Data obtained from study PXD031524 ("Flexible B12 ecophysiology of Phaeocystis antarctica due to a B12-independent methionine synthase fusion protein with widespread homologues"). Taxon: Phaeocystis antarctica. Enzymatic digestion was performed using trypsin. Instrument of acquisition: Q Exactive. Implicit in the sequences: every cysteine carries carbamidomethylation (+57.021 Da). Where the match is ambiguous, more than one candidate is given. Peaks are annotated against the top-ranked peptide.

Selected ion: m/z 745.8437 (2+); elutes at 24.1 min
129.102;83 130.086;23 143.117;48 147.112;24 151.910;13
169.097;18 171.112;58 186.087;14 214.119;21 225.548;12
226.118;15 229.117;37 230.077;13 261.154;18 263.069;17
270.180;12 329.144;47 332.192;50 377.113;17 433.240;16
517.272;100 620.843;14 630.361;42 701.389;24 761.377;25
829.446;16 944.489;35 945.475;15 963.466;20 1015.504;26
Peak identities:
129.10,y1-H2O
130.09,y1-NH3
143.12,int LG-CO
147.11,y1
171.11,int LG
186.09,int GQ
214.12,b2
230.08,int ND
261.15,y2
263.07,int DM[Oxidation]
329.14,b3
332.19,y3
377.11,int NDM[Oxidation]
517.27,y5
630.36,y6
701.39,y7
829.45,y8
944.49,y9
1015.50,y10
Possible identities:
1. VNDM[Oxidation]ADQALGQANK (probable, 90%)
Elemental formula: C59H99N19O24S
Bond coverage: 11 of 13
Protein's organism: Phaeocystis antarctica
Precursor neutral mass: 1489.673 Da
Stretches of unproven order: V1-N2, G10-Q11